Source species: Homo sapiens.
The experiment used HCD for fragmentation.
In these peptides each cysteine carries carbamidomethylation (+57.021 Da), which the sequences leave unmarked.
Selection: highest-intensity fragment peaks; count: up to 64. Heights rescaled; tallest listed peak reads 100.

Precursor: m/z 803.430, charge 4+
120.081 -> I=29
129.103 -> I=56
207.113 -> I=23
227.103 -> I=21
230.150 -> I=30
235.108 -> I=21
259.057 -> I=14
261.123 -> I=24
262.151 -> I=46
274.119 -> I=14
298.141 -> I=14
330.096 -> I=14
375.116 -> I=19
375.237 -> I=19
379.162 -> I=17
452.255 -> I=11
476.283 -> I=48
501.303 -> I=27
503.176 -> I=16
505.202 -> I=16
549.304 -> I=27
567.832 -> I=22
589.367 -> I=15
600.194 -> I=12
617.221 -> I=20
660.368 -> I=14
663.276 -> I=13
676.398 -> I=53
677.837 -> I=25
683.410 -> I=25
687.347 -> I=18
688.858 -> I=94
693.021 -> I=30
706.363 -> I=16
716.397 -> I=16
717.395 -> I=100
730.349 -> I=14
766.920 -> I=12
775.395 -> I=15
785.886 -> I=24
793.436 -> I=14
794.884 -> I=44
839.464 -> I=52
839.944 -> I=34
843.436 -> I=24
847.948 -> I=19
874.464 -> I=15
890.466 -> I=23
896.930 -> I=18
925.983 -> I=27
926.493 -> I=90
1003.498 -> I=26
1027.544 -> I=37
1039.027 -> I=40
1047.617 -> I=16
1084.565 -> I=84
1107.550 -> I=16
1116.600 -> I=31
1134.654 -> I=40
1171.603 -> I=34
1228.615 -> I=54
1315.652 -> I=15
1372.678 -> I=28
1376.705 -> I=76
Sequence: KSKPELPPGLSPEATAPVTPSRPEGGEPGLSK, 90%
Protein match: Partner of Y14 and mago (PYM1, Q9BRP8)
Position in protein: 54-85
Organism: Homo sapiens
Fragment ions: y1-H2O (129.10), PEA internal (298.14), y5 (501.30), PPGLSP internal (549.30), b11^2+ (567.83), b6 (683.41), y21^3+ (693.02), y14^2+ (706.36), b14^2+ (716.40), b15^2+ (766.92), b16-H2O^2+ (793.44), y17^2+ (839.94), y26^3+ (843.44), y18^2+ (890.47), y19^2+ (925.98), y21^2+ (1039.03), b10 (1047.62), b11 (1134.65), y28-H2O^2+ (1376.71)